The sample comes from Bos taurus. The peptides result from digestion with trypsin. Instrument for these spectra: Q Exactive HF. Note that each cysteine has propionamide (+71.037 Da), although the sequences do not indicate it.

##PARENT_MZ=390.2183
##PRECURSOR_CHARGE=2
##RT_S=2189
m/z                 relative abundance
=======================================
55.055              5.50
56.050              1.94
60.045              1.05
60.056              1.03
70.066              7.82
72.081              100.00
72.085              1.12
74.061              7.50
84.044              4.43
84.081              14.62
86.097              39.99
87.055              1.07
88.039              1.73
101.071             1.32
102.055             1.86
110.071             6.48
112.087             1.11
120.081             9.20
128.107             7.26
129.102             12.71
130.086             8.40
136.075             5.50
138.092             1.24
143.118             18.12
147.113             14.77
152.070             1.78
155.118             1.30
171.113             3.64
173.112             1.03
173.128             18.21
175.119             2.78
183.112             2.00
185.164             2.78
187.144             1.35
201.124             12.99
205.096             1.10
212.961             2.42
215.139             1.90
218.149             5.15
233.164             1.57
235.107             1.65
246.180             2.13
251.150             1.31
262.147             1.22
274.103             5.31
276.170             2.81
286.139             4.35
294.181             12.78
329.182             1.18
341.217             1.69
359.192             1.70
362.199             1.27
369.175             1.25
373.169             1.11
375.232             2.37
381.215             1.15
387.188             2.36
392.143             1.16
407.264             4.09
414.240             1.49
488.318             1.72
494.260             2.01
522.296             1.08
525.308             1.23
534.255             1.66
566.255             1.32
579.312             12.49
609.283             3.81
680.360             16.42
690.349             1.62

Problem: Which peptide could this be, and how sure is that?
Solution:
  VTGDIFK | near certain

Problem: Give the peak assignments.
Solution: 147.11 (y1), 294.18 (y2), 407.26 (y3), 522.30 (y4), 579.31 (y5), 680.36 (y6), 201.12 (b2), 373.17 (b4), 129.10 (y1-H2O), 130.09 (y1-NH3), 276.17 (y2-H2O), 183.11 (b2-H2O), 173.13 (a2), 381.22 (parent-H2O^2), 274.10 (int(TGD)), 286.14 (int(GDI)), 387.19 (int(TGDI)), 72.08 (V immonium), 74.06 (T immonium), 84.08 (K-NH3 immonium), 86.10 (L/I immonium), 88.04 (D immonium), 120.08 (F immonium)

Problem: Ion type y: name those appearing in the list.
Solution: y1, y2, y3, y4, y5 and y6.

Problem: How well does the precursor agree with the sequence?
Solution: The m/z calculates to 390.2185, so the error is -0.6 ppm.

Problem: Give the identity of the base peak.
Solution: It is V immonium at m/z 72.081: the immonium ion of valine.

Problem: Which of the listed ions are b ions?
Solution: b2 and b4.